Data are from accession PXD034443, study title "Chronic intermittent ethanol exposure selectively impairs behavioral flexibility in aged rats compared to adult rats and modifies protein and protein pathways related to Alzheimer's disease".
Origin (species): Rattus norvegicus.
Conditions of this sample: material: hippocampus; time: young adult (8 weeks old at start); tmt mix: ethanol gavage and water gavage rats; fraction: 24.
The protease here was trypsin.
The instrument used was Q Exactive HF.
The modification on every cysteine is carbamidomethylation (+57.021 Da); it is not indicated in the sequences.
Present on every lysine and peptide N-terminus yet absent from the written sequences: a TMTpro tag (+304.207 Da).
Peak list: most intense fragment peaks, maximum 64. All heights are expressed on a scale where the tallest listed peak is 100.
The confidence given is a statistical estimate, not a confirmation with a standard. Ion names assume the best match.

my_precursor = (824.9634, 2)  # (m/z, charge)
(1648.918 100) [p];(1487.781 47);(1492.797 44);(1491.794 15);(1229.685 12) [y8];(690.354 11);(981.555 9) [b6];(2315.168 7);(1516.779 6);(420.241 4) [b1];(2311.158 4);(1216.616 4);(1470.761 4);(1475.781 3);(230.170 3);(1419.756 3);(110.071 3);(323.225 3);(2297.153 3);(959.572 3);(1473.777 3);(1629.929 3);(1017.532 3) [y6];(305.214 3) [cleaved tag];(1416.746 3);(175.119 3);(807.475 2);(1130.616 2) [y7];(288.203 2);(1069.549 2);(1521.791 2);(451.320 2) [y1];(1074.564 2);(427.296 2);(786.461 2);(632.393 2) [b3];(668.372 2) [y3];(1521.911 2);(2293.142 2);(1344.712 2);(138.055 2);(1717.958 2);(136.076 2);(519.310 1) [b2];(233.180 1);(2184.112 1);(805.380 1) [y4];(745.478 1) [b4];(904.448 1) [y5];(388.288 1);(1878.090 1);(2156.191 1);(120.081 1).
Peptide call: DVIIVDCGK with a sodium ion in place of a proton (+21.982 Da); the site is not settled
Probability correct: 0.40